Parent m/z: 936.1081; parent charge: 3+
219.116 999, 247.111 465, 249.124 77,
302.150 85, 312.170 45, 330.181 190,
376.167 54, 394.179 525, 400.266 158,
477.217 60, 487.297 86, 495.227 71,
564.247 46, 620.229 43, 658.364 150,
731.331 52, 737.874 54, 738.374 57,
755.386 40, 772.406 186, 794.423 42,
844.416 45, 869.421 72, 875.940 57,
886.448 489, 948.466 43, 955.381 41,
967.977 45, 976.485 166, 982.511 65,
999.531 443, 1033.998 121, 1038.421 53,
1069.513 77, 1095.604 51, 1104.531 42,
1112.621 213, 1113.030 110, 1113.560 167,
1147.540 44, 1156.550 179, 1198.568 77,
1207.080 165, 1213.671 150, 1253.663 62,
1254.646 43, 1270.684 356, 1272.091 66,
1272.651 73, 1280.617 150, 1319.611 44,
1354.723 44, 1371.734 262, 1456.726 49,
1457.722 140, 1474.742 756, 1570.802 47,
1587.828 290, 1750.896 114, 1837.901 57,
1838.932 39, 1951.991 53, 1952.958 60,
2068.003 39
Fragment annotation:
- 400.266: y3
- 487.297: y4
- 658.364: y6
- 772.406: y7
- 886.448: y8
- 999.531: y9
- 1112.621: y10
- 1213.671: y11
- 1270.684: y12
- 1371.734: y13
- 1474.742: y14
- 737.874: y14++
- 1587.828: y15
- 794.423: y15++
- 1750.896: y16
- 875.940: y16++
- 976.485: y19++
- 1033.998: y20++
- 1069.513: y21++
- 1113.030: y22++
- 1156.550: y23++
- 1207.080: y24++
- 1280.617: y25++
- 247.111: b2
- 394.179: b3
- 495.227: b4
- 755.386: y7-NH3
- 869.421: y8-NH3
- 982.511: y9-NH3
- 1253.663: y12-NH3
- 1456.726: y14-H2O
- 1457.722: y14-NH3
- 1570.802: y15-NH3
- 967.977: y19-NH3++
- 1104.531: y22-NH3++
- 1147.540: y23-H2O++
- 1198.568: y24-NH3++
- 1272.091: y25-NH3++
- 330.181: b3-CH4SO
- 376.167: b3-H2O
- 477.217: b4-H2O
- 564.247: b5-H2O
- 1038.421: b11-H2O
- 219.116: a2
- 249.124: int. FT
- 738.374: y14++ isotope
Candidates:
- M[+15.9949]VFTSSADGGSYICTGTLLNNGNSPKR: high
PTMs: oxidation on M1
Formula: C117H188N34O42S2
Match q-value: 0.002
Precursor neutral mass: 2805.302 Da
Order not shown by the fragments: M1-V2, G9-S11, G22-N23, P25-R27

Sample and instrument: The sample was digested using trypsin. For these measurements the instrument was Q Exactive and fragmentation was done by HCD.